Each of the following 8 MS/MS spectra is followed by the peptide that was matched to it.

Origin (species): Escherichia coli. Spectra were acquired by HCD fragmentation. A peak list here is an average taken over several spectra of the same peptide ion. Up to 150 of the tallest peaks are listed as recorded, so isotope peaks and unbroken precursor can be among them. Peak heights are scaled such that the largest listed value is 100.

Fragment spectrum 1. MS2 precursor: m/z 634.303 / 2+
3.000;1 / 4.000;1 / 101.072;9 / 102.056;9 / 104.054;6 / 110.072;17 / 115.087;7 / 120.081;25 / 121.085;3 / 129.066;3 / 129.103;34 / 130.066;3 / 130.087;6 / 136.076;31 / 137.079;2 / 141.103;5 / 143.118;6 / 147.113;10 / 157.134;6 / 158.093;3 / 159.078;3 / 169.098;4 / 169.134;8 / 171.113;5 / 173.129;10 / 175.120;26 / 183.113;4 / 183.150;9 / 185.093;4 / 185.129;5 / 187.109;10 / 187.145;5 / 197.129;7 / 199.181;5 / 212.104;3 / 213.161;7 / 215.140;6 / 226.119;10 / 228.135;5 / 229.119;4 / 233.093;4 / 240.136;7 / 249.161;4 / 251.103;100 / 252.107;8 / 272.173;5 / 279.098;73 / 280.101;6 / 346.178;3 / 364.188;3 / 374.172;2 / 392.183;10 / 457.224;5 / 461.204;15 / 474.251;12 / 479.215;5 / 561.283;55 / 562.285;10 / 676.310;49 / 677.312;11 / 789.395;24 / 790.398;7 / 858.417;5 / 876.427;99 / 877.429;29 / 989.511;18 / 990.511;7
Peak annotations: 251.103: a2; 876.427: y8; 279.098: b2; 561.283: y5; 676.310: y6; 136.076: Imm-Y; 877.429: y8 13C; 175.120: y1; 789.395: y7; 989.511: y9; 461.204: b4-H2O; 474.251: y4; 677.312: y6 13C; 562.285: y5 13C; 392.183: b3; 252.107: a2 13C; 990.511: y9 13C; 790.398: y7 13C; 280.101: b2 13C; 104.054: Imm-M; 457.224: y4-NH3; 479.215: b4; 858.417: y8-H2O; 229.119: int ID; 185.093: int SP; 158.093: y1-NH3; 364.188: a3; 374.172: b3-H2O; 137.079: Imm-Y 13C
Possible identities:
* DYISIDSPMAR (confidence 0.99)
Modified residues: none
Molecular formula: C54H86N14O19S
Theoretical neutral mass: 1266.5914 Da
Species: Escherichia coli

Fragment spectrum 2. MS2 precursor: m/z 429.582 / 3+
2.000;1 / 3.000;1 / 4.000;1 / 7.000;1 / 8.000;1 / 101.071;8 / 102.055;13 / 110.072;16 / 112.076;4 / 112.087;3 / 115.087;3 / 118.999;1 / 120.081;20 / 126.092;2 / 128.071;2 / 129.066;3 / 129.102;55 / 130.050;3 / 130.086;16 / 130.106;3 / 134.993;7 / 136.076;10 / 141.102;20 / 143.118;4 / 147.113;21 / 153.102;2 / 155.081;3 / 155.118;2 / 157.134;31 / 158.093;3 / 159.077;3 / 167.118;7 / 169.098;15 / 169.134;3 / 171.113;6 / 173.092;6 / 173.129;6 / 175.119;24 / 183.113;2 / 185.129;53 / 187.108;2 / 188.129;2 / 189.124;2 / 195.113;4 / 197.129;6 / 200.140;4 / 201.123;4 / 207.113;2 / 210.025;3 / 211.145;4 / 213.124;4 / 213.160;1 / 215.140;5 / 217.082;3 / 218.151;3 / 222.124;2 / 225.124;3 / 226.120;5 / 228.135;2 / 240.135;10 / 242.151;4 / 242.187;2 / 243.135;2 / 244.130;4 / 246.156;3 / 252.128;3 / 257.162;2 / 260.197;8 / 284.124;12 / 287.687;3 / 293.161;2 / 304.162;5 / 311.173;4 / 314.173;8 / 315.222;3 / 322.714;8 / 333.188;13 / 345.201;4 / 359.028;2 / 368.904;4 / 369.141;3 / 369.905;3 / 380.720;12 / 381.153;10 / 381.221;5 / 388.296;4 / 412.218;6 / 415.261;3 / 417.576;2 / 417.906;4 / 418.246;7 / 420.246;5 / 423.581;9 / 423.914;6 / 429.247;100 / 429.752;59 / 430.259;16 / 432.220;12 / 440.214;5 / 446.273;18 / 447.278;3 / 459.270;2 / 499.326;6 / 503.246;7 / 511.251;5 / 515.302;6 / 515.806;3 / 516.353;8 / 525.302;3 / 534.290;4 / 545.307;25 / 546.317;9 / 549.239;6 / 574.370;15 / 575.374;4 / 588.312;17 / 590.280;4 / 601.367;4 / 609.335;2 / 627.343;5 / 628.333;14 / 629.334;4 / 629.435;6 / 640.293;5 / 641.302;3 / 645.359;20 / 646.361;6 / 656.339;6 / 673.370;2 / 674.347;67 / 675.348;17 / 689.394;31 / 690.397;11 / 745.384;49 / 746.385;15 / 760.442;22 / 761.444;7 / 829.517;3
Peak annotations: 129.102: y1-H2O; 147.113: y1; 130.086: y1-NH3; 102.055: a1; 240.135: b2-H2O; 423.581: prec-H2O(3+); 516.353: y4; 101.071: Imm-Q; 260.197: y2; 423.914: prec-H2O(3+) 13C; 629.435: y5; 515.302: y9(2+); 499.326: y4-NH3; 440.214: b4-H2O; 640.293: b6-H2O; 511.251: b5-H2O; 311.173: b3-H2O; 388.296: y3; 515.806: y9(2+) 13C; 315.222: y5(2+); 415.261: y7(2+); 829.517: y7; 130.106: y1-H2O 13C; 641.302: b6-H2O 13C; 242.187: y2-H2O
Possible identities:
* EKAEAELQKLK (confidence 0.90)
Modified residues: none
Molecular formula: C56H99N15O19
Theoretical neutral mass: 1285.7242 Da
Species: Escherichia coli

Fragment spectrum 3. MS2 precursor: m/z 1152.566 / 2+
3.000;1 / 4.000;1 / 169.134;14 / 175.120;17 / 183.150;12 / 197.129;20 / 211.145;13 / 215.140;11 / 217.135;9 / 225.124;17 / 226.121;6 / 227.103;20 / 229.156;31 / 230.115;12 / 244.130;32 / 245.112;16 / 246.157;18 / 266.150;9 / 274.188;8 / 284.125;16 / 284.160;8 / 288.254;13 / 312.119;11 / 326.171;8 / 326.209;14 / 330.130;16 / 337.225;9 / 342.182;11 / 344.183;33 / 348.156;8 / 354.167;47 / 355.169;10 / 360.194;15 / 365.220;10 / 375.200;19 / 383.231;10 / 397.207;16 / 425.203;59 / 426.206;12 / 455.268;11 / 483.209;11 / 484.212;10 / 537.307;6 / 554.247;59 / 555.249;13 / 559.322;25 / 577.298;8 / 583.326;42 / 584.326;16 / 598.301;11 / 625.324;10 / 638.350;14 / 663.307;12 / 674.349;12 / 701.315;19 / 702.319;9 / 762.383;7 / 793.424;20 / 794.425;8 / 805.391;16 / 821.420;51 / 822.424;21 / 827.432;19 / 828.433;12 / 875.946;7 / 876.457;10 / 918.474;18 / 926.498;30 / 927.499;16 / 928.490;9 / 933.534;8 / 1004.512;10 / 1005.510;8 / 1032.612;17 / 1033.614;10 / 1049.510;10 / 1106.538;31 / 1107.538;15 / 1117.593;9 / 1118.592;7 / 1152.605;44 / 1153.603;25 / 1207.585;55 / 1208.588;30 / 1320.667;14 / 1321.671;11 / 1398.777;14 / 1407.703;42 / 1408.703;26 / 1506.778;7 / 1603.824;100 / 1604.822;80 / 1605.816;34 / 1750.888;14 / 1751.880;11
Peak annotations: 1603.824: y15; 1604.822: y15 13C; 425.203: b4; 554.247: b5; 1207.585: y11; 354.167: b3; 1407.703: y13; 1605.816: y15 13C2; 1106.538: y10; 1208.588: y11 13C; 1408.703: y13 13C; 559.322: y5; 197.129: a2; 701.315: b6; 375.200: y3; 918.474: y8; 246.157: y2; 175.120: y1; 225.124: b2; 330.130: int EAE; 397.207: a4; 805.391: y7; 1107.538: y10 13C; 1750.888: y16; 1320.667: y12; 555.249: b5 13C; 426.206: b4 13C; 674.349: y6; 1751.880: y16 13C; 215.140: int IT; 1321.671: y12 13C; 312.119: int EAE-H2O; 355.169: b3 13C; 1049.510: y9; 876.457: y16(2+) 13C; 702.319: b6 13C; 266.150: int PVS-H2O; 326.171: a3; 348.156: int AEF; 284.160: int PVS; 875.946: y16(2+); 1506.778: y14
Possible identities:
* E[Glu->pyro-Glu]IEAEFPVSITGMLMDAIEAR (confidence 0.99)
Modified residues: cyclisation to pyroglutamate on E1
Molecular formula: C101H162N24O33S2
Theoretical neutral mass: 2303.1178 Da
Species: Escherichia coli

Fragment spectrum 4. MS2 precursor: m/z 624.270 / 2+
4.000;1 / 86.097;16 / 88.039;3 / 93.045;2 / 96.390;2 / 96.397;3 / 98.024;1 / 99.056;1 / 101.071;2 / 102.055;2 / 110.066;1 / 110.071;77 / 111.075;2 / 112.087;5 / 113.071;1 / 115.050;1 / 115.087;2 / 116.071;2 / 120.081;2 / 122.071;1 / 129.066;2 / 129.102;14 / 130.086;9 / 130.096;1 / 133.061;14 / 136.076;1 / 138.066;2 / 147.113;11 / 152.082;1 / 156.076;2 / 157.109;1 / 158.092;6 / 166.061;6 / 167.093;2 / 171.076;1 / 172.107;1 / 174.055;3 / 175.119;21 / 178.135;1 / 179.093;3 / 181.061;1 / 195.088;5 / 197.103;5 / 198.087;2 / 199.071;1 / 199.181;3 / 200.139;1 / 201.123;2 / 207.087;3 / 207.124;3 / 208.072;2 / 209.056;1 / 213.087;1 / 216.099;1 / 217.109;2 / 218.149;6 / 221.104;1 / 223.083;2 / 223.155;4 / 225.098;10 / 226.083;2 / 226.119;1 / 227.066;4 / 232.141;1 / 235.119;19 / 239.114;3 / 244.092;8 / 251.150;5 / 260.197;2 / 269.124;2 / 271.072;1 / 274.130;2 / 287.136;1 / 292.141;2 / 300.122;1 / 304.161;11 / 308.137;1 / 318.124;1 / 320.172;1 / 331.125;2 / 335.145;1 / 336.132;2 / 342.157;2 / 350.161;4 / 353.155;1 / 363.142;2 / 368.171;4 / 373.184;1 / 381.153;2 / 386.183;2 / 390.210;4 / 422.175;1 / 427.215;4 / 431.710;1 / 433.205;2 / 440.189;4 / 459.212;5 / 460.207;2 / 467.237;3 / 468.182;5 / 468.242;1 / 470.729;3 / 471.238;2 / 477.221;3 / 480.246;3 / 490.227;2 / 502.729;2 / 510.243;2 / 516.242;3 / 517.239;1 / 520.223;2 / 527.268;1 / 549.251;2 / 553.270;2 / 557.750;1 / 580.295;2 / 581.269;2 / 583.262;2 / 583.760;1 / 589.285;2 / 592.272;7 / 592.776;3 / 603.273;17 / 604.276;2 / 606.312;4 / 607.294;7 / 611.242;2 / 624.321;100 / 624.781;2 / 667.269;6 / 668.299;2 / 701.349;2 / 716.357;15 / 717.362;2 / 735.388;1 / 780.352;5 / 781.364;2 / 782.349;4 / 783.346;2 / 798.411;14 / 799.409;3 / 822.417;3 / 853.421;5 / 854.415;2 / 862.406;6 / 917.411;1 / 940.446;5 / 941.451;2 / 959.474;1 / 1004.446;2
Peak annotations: 110.071: Imm-H; 175.119: y1; 603.273: y5-CH4SO; 86.097: Imm-L/I; 716.357: y6-CH4SO; 304.161: y2; 244.092: b2; 592.272: prec-CH4SO(2+); 667.269: y5; 158.092: y1-NH3; 853.421: y7-CH4SO; 940.446: y8-CH4SO; 112.087: Imm-R-NH3; 780.352: y6; 459.212: y7(2+); 468.182: b4; 427.215: y7-CH4SO(2+); 227.066: b2-NH3; 440.189: a4; 88.039: a1; 470.729: y8-CH4SO(2+); 516.242: y4-CH4SO; 592.776: prec-CH4SO(2+) 13C; 471.238: y8-CH4SO(2+) 13C; 717.362: y6-CH4SO 13C; 604.276: y5-CH4SO 13C; 226.083: b2-H2O; 668.299: b6; 102.055: Imm-E; 581.269: b5; 502.729: y8(2+); 111.075: Imm-H 13C; 553.270: a5; 854.415: y7-CH4SO 13C; 941.451: y8-CH4SO 13C; 331.125: b3; 1004.446: y8; 101.071: Imm-Q; 781.364: y6 13C; 433.205: y3; 557.750: y9-H2O(2+); 157.109: y1-H2O; 287.136: y2-NH3; 917.411: y7; 517.239: y4-CH4SO 13C; 335.145: int QSH-H2O; 353.155: int QSH; 216.099: a2
Possible identities:
* DQSHLSM[Oxidation]EER (confidence 0.99)
Modified residues: oxidation on M7
Molecular formula: C48H78N16O21S
Theoretical neutral mass: 1246.5248 Da
Species: Escherichia coli

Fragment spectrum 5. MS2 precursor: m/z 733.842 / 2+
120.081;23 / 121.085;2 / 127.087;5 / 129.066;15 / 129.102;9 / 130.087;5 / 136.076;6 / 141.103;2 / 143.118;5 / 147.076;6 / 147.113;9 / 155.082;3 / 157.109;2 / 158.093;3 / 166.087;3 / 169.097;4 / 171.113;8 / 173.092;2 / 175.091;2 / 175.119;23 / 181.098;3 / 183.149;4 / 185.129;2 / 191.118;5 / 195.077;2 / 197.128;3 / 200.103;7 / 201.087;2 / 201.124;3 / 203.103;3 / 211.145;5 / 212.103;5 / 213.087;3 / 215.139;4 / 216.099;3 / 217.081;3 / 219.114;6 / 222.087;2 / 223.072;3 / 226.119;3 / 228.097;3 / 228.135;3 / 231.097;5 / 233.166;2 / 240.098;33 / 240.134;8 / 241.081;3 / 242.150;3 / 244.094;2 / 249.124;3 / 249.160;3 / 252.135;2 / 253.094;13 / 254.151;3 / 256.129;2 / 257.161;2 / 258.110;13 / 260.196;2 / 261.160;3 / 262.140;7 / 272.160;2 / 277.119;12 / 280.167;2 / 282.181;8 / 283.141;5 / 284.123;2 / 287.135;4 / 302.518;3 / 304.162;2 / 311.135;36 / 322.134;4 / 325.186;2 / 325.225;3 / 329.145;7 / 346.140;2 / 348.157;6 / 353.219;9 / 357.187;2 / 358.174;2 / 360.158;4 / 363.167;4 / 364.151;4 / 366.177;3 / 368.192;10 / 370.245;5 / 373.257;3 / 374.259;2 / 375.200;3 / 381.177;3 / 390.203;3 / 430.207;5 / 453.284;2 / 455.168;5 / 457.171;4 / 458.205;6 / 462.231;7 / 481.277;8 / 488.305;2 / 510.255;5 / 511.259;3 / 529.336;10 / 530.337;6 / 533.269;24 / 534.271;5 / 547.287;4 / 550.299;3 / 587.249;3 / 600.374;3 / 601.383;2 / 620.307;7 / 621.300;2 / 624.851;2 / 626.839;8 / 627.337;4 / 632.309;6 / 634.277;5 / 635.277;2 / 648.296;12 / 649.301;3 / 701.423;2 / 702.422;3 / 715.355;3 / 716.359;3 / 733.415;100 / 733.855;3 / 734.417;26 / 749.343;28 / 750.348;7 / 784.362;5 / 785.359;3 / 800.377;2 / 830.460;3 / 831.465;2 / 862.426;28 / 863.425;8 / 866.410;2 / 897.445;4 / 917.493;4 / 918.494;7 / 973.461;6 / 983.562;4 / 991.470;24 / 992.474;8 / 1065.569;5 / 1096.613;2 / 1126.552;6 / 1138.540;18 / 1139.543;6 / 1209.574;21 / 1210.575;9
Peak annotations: 311.135: b3-H2O; 240.098: b2-H2O; 862.426: y8; 749.343: y7; 991.470: y9; 533.269: y5; 175.119: y1; 120.081: Imm-F; 1209.574: y11; 1138.540: y10; 258.110: b2; 277.119: int FE; 648.296: y6; 1210.575: y11 13C; 863.425: y8 13C; 992.474: y9 13C; 329.145: b3; 462.231: y4; 750.348: y7 13C; 200.103: int QA; 1139.543: y10 13C; 348.157: int AFE; 973.461: y9-H2O; 458.205: b4-H2O; 219.114: int AF; 534.271: y5 13C; 191.118: int AF-CO; 215.139: int LT; 287.135: y2-NH3; 249.124: int FE-CO; 241.081: b2-NH3; 158.093: y1-NH3; 390.203: int FEL; 217.081: int TD; 197.128: int LT-H2O; 375.200: y3; 587.249: b5-H2O; 649.301: y6 13C; 173.092: int AE-CO; 357.187: y3-H2O; 358.174: y3-NH3; 121.085: Imm-F 13C; 201.087: int AE; 157.109: y1-H2O; 304.162: y2
Possible identities:
* EQAFELTDASAER (confidence 0.99)
Modified residues: none
Molecular formula: C61H95N17O25
Theoretical neutral mass: 1465.6685 Da
Species: Escherichia coli

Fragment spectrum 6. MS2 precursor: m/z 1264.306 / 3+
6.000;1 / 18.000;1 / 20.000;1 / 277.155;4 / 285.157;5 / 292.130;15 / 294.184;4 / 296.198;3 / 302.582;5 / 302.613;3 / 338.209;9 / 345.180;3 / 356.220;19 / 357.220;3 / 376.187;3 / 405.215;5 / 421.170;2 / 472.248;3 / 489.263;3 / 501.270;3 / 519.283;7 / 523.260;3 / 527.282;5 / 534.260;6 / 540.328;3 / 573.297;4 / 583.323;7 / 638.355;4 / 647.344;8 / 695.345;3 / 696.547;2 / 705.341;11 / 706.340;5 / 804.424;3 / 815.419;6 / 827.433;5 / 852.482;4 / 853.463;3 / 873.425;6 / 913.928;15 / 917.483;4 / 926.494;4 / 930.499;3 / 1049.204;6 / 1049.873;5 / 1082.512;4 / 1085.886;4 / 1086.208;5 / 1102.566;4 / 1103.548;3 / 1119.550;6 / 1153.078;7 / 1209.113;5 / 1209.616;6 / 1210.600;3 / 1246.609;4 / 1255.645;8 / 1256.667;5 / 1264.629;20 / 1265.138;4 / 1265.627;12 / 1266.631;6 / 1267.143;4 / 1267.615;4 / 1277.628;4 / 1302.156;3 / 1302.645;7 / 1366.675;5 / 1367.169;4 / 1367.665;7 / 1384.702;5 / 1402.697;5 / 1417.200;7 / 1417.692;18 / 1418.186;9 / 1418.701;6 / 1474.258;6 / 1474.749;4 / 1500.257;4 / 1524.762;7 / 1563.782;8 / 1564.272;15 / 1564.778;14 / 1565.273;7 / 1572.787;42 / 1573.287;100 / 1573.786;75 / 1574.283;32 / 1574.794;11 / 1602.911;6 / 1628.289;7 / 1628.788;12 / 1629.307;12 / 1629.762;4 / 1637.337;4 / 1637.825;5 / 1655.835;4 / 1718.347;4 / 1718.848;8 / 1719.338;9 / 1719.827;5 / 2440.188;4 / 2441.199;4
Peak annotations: 1573.287: y28(2+) 13C; 1573.786: y28(2+) 13C2; 1572.787: y28(2+); 1574.283: y28(2+) 13C3; 356.220: b3; 1417.692: y25(2+) 13C; 1564.272: y28-H2O(2+) 13C; 1564.778: y28-H2O(2+) 13C2; 1629.307: y29-NH3(2+) 13C2; 1628.788: y29-NH3(2+) 13C; 705.341: y6; 338.209: b3-H2O; 1719.338: y30(2+) 13C2; 1418.186: y25(2+) 13C2; 1718.848: y30(2+) 13C; 647.344: b5; 1563.782: y28-H2O(2+); 1417.200: y25(2+); 1628.289: y29-NH3(2+); 1565.273: y28-H2O(2+) 13C3; 1302.645: y23(2+) 13C; 519.283: b4; 1367.665: y24(2+) 13C2; 1209.616: y21(2+) 13C; 1418.701: y25(2+) 13C3; 285.157: int VNA; 405.215: int IYQ; 1209.113: y21(2+); 1719.827: y30(2+) 13C3; 1366.675: y24(2+); 706.340: y6 13C; 827.433: b7-H2O; 1102.566: y10; 917.483: y8; 1718.347: y30(2+); 1367.169: y24(2+) 13C; 376.187: y3; 804.424: y7; 501.270: b4-H2O; 357.220: int VTR; 1302.156: y23(2+); 489.263: y4; 472.248: y4-NH3
Possible identities:
* ELIYQPTLTEADLSDEQTVTRWVNALVSELNDK (confidence 0.90)
Modified residues: none
Molecular formula: C166H264N42O59
Theoretical neutral mass: 3789.8949 Da
Species: Escherichia coli

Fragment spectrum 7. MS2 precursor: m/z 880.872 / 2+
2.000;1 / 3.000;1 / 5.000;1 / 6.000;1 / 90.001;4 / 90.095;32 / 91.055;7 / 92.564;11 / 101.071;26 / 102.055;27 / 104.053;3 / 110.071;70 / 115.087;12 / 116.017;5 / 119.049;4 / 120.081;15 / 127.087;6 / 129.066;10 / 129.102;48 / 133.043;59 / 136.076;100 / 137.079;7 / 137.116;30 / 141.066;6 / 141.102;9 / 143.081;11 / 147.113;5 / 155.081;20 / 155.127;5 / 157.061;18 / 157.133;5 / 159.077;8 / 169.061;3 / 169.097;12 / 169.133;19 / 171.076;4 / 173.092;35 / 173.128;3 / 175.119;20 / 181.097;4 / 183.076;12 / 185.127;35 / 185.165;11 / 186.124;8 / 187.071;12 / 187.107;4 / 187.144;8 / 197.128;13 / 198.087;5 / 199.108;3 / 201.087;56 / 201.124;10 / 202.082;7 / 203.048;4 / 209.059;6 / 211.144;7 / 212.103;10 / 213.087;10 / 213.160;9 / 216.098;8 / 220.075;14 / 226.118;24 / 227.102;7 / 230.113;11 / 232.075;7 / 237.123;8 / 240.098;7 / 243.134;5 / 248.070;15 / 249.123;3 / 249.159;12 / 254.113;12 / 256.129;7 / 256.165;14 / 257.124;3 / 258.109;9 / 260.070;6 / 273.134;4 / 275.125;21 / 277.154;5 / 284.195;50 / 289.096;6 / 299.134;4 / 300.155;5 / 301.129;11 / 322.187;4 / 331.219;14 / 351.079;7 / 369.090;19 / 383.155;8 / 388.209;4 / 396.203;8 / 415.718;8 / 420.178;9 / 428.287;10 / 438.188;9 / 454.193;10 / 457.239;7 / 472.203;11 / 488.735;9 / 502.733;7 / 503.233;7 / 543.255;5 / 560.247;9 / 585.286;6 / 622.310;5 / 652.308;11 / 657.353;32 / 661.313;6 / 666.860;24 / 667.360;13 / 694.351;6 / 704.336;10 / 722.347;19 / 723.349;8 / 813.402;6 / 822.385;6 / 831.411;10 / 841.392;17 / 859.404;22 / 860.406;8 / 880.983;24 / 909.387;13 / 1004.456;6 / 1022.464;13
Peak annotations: 136.076: Imm-Y; 110.071: Imm-H; 133.043: Imm-C(cam); 201.087: b2; 173.092: a2; 102.055: a1; 859.404: b8; 722.347: b7; 369.090: y3; 841.392: b8-H2O; 1022.464: b9; 183.076: b2-H2O; 254.113: b3-H2O; 652.308: b12-H2O(2+); 472.203: b5; 831.411: a8; 454.193: b5-H2O; 704.336: b7-H2O; 258.109: int EGA; 438.188: int HHY; 860.406: b8 13C; 723.349: b7 13C; 383.155: b4-H2O; 502.733: b9-H2O(2+); 137.079: Imm-Y 13C; 503.233: b9-H2O(2+) 13C; 240.098: int EGA-H2O; 351.079: y3-H2O; 1004.456: b9-H2O; 585.286: b6; 289.096: int GAC[Carbamidomethyl]; 661.313: b12(2+); 209.059: y2; 694.351: a7; 300.155: int LEG; 543.255: int HYLE; 322.187: int AIH; 388.209: int IHH
Possible identities:
* EAAEAIHHYLEGAC[Carbamidomethyl]SC (confidence 0.99)
Modified residues: carbamidomethylation on C14
Molecular formula: C73H109N21O26S2
Theoretical neutral mass: 1759.7294 Da
Species: Escherichia coli

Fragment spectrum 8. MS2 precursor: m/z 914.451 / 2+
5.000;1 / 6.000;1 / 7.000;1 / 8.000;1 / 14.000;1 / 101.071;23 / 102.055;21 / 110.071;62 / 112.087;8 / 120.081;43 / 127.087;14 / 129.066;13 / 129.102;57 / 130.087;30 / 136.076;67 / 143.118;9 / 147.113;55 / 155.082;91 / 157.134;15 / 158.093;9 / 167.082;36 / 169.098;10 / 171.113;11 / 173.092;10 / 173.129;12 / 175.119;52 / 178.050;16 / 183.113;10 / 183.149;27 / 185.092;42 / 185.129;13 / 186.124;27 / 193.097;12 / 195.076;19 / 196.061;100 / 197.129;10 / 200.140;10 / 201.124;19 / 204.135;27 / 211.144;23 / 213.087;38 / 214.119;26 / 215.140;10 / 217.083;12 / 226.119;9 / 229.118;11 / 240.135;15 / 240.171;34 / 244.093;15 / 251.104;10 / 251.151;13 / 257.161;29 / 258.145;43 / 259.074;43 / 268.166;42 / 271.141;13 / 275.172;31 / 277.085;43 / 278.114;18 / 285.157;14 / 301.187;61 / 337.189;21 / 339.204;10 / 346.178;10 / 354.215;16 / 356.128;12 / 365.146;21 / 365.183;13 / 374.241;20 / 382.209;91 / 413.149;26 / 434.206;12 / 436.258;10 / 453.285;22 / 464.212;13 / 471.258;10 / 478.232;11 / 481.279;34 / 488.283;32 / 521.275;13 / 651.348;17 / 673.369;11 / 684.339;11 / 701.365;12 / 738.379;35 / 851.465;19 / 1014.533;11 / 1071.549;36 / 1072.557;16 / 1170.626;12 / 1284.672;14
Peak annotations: 382.209: int PGLN; 136.076: Imm-Y; 129.102: y1-H2O; 147.113: y1; 258.145: y2-NH3; 277.085: b2; 259.074: b2-H2O; 268.166: int PGL; 213.087: b2-CH4SO; 1071.549: y9; 738.379: y6; 481.279: int PGLNV; 488.283: y4; 275.172: y2; 130.087: y1-NH3; 257.161: y2-H2O; 413.149: b4-H2O; 101.071: Imm-Q; 102.055: a1; 365.146: int SYN; 374.241: y3; 851.465: y7; 651.348: y5; 1072.557: y9 13C; 1284.672: y11; 285.157: int GLN; 464.212: int SYNV; 271.141: int NVG; 434.206: int NVGY; 1170.626: y10; 356.128: b3-H2O; 1014.533: y8; 478.232: int LSYN; 471.258: y4-NH3
Possible identities:
* EM[Oxidation]PGLNVGYLSYNVQK (confidence 0.99)
Modified residues: oxidation on M2
Molecular formula: C81H126N20O26S
Theoretical neutral mass: 1826.8873 Da
Species: Escherichia coli